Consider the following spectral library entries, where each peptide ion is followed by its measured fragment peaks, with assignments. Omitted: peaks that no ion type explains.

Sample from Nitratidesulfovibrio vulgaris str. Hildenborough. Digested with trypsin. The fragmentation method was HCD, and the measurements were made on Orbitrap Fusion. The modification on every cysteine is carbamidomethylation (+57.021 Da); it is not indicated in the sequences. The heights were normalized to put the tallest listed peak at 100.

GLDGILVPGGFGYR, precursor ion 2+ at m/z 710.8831
120.081 6 Imm-F
143.119 10 a2
171.113 8 b2
175.120 4 y1
258.145 2 a3
284.198 6 internal GIL
286.141 11 b3
315.167 1 a4
343.163 11 b4
399.226 6 internal LDGI
428.252 14 a5
438.236 2 b5-H2O
456.247 9 b5
541.335 5 a6
569.336 4 b6
579.258 1 internal PGGFGY
656.317 4 y6
736.345 5 y7-NH3
753.371 100 y7
835.414 1 y8-NH3
852.440 29 y8
965.524 50 y9
1078.609 3 y10
1135.632 4 y11
1250.651 1 y12
Match confidence: 99%